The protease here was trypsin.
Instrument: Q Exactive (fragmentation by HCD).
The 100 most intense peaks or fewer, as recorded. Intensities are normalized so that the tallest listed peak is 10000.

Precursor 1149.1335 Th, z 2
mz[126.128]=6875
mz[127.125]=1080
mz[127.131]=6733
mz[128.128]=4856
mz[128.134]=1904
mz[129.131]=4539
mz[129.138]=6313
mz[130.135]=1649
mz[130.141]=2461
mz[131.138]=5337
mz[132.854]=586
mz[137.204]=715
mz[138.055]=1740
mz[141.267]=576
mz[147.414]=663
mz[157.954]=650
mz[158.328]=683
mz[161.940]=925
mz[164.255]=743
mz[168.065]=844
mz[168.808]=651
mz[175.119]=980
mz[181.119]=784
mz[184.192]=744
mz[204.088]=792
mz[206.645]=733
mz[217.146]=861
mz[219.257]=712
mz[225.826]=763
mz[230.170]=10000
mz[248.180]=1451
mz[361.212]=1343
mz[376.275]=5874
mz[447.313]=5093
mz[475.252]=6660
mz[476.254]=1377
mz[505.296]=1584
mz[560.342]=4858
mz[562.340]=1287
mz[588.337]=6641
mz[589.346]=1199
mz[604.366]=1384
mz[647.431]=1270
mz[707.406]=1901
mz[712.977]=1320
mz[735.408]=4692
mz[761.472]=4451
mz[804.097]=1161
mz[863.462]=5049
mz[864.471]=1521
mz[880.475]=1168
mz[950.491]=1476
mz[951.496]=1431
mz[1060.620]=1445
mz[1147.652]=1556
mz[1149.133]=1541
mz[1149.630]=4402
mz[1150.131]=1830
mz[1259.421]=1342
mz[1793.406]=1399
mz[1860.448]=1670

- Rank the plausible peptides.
  [TMT6plex]-MNLFQSVTSALDNSLAK[TMT6plex] (confidence 99%)

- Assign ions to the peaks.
  126.128 tag reporter | 127.125 tag reporter | 127.131 tag reporter | 128.128 tag reporter | 128.134 tag reporter | 129.131 tag reporter | 129.138 tag reporter | 130.135 tag reporter | 130.141 tag reporter | 131.138 tag reporter | 230.170 cleaved tag | 361.212 b1 | 376.275 y1 | 447.313 y2 | 475.252 b2 | 476.254 int. LFQS | 560.342 a3 | 588.337 b3 | 589.346 b3+i | 647.431 y4 | 707.406 a4 | 735.408 b4 | 761.472 y5 | 863.462 b5 | 864.471 b5+i | 950.491 b6 | 951.496 b6+i | 1060.620 y8 | 1149.133 precursor^2

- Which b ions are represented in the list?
  b1, b2, b3, b4, b5 and b6.

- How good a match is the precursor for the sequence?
  Referenced to the computed m/z of 1149.1324, the error is +1.0 ppm.

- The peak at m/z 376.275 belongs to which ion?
  The m/z 376.275 peak is y1, meaning the last residue (K), charge 1+.

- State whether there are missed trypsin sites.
  None were missed.